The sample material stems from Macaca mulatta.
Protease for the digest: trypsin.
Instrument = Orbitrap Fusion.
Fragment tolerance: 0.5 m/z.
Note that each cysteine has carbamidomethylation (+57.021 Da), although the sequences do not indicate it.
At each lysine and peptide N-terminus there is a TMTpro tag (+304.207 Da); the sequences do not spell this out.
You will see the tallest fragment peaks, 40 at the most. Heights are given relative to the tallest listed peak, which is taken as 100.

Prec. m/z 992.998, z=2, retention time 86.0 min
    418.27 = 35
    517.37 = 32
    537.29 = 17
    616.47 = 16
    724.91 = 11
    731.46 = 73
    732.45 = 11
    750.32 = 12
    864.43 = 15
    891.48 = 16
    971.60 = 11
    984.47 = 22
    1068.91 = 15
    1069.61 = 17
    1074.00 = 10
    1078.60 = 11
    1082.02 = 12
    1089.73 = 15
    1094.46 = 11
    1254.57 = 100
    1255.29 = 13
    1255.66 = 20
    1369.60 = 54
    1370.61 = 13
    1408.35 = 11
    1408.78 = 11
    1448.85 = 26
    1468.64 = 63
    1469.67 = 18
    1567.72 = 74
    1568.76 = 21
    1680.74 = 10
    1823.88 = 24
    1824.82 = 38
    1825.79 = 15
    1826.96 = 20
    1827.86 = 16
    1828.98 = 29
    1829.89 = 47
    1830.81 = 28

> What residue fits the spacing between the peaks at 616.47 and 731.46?
Peak-to-peak difference 114.99; matches aspartate (D), residue mass 115.03.

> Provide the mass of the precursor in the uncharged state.
1983.981 Da = 2 × (m/z − 1.00728).

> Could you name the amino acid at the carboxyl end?
Arginine [R].

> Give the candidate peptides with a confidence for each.
- LVVDCVMNNVTCTR (very strong, 99%)

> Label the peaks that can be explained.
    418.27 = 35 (b1)
    517.37 = 32 (b2)
    537.29 = 17 (y4)
    616.47 = 16 (b3)
    724.91 = 11 (?)
    731.46 = 73 (b4)
    732.45 = 11 (b4 iso1)
    750.32 = 12 (y6)
    864.43 = 15 (y7)
    891.48 = 16 (b5)
    971.60 = 11 (?)
    984.47 = 22 (?)
    1068.91 = 15 (?)
    1069.61 = 17 (?)
    1074.00 = 10 (?)
    1078.60 = 11 (?)
    1082.02 = 12 (?)
    1089.73 = 15 (?)
    1094.46 = 11 (y9)
    1254.57 = 100 (y10)
    1255.29 = 13 (?)
    1255.66 = 20 (?)
    1369.60 = 54 (y11)
    1370.61 = 13 (y11 iso1)
    1408.35 = 11 (?)
    1408.78 = 11 (?)
    1448.85 = 26 (b10)
    1468.64 = 63 (y12)
    1469.67 = 18 (y12 iso1)
    1567.72 = 74 (y13)
    1568.76 = 21 (y13 iso1)
    1680.74 = 10 (?)
    1823.88 = 24 (?)
    1824.82 = 38 (?)
    1825.79 = 15 (?)
    1826.96 = 20 (?)
    1827.86 = 16 (?)
    1828.98 = 29 (?)
    1829.89 = 47 (?)
    1830.81 = 28 (?)